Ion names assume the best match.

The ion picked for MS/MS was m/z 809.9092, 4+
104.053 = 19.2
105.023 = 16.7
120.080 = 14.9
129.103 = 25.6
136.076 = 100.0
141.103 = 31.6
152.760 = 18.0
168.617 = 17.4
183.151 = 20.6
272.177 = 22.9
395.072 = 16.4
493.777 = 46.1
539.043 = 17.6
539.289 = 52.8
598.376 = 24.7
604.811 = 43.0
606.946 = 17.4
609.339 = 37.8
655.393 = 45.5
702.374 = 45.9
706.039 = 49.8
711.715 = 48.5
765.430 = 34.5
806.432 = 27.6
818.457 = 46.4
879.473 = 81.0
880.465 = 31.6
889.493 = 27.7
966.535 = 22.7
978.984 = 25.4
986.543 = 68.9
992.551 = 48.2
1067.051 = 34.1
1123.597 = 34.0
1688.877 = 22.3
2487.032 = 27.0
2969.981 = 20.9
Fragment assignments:
imm(M): 104.053
imm(F): 120.080
imm(Y): 136.076
y2: 272.177
y9(2+): 493.777
y5: 598.376
y6: 655.393
y7: 818.457
y8: 889.493
b15(2+): 978.984
y9: 986.543
Match: IWTYKDGKPWYFLEEMYPAYGNLVPR
Estimated confidence: 0.90
Could also be: n/a
Elemental formula: C157H218N34O39S | Bond coverage: 7 of 25 | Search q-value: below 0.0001 | From protein: succinate dehydrogenase (DEACI_2530, A0A8S0X5Q6) | Residues: 257-282 | Precursor neutral mass: 3235.608 Da

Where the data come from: The sample was obtained from Acididesulfobacillus acetoxydans. Sample conditions: strain: DSM 29876; material: cells; medium: anoxic basal medium with glycerol and yeast extract; time: mid-exponential phase; treatment: nitrate as electron acceptor (20 mM nitrate). The proteins had been digested by trypsin. Spectra from Orbitrap Exploris 480, fragmentation method HCD.